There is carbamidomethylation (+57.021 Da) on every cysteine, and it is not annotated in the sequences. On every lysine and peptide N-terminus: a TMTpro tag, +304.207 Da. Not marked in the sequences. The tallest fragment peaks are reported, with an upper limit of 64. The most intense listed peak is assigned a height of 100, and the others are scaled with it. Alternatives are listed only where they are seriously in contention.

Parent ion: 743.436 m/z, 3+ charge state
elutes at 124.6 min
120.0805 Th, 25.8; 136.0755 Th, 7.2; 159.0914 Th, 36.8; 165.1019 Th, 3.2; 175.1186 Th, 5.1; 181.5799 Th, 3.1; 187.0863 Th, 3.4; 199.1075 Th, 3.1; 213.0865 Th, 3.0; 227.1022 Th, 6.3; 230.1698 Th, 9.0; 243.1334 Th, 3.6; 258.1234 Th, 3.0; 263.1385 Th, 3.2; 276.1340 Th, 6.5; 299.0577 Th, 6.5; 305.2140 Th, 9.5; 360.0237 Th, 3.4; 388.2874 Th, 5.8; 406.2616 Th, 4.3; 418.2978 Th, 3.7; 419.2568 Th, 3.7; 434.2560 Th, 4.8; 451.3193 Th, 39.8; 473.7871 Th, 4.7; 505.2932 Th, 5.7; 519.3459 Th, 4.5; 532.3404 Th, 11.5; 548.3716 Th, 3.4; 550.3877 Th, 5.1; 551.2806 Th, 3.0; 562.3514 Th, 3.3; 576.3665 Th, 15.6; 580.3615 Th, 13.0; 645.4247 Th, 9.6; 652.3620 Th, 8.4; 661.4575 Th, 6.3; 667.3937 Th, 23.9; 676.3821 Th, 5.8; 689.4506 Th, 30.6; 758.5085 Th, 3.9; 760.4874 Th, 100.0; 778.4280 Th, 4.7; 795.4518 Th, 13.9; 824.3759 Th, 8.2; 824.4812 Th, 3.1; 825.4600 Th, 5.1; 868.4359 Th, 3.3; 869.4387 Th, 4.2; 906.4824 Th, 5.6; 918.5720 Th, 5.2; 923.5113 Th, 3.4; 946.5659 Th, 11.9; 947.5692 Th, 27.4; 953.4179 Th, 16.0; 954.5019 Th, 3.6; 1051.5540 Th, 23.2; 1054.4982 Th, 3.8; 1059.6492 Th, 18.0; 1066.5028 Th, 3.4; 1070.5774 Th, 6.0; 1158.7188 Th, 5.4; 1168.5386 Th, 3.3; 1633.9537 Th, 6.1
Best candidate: TLGLAWLVFQQSEK
Posterior probability: 0.99
Next best: nothing close
Formula: C92[13C]14H168N20[15N]4O27; Bonds covered: 13 of 13; Source protein: Inhibitor of nuclear factor kappa-B kinase-interacting protein (Ikbip, Q9DBZ1); Residues: 52-65; Species: Mus musculus; Measured neutral mass: 2227.286 Da; Termini: one end was not made by the enzyme
Assignments: 760.4874 [b_5]; 451.3193 [y_1]; 159.0914 [imm. W]; 689.4506 [b_4]; 120.0805 [imm. F]; 667.3937 [y_3]; 1059.6492 [b_7]; 576.3665 [b_3]; 795.4518 [y_4]; 580.3615 [y_2]; 946.5659 [b_6]; 305.2140 [tag ion]; 276.1340 [internal-FQ]; 661.4575 [a_4]; 1070.5774 [y_6]; 906.4824 [y_5-NH3]; 1158.7188 [b_8]; 918.5720 [a_6]; 778.4280 [y_4-NH3]; 519.3459 [b_2]; 406.2616 [b_1]; 923.5113 [y_5]; 548.3716 [a_3]; 562.3514 [y_2-H2O]; 258.1234 [internal-AW]

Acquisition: Species sampled: Mus musculus. Proteins were digested with trypsin. The spectra were recorded on Orbitrap Fusion Lumos.